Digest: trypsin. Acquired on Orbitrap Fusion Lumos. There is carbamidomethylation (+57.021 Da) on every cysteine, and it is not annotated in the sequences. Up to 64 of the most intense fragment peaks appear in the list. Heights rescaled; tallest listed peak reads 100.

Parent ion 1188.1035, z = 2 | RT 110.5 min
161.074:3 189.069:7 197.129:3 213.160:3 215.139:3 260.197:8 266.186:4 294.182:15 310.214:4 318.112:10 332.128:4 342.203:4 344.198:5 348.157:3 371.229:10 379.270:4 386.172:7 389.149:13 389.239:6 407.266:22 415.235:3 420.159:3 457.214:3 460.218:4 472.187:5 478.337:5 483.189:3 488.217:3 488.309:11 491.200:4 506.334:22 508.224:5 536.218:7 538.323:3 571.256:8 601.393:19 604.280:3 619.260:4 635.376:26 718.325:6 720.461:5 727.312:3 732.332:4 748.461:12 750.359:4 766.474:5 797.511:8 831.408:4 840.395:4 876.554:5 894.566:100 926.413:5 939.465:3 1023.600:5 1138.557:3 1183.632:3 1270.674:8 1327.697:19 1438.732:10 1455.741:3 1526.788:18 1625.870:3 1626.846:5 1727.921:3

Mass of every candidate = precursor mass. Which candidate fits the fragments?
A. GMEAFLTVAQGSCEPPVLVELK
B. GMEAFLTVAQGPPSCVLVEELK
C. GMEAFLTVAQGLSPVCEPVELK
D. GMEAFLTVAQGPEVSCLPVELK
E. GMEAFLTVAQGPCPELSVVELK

Candidate A, GMEAFLTVAQGSCEPPVLVELK. Matched fragment ions of the b and y series: 17 for A, 12 for B, 13 for C, 13 for D and 13 for E.

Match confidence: confident, 99%
Labelled peaks: 161.074 is a2; 189.069 is b2; 197.129 is PV internal; 213.160 is VL internal; 215.139 is LT internal; 260.197 is y2; 294.182 is PPV internal; 310.214 is PVL internal; 318.112 is b3; 332.128 is MEA internal; 342.203 is LVE internal; 348.157 is EAF internal; 371.229 is y3-H2O; 389.149 is b4; 389.239 is y3; 407.266 is PPVL internal; 488.309 is y4; 506.334 is PPVLV internal; 508.224 is a5; 536.218 is b5; 538.323 is PVLVE internal; 601.393 is y5; 635.376 is PPVLVE internal; 732.332 is b7-H2O; 797.511 is y7; 831.408 is b8-H2O; 876.554 is y8-H2O; 894.566 is y8; 1023.600 is y9; 1183.632 is y10; 1270.674 is y11; 1327.697 is y12; 1438.732 is y13-NH3; 1455.741 is y13; 1526.788 is y14; 1625.870 is y15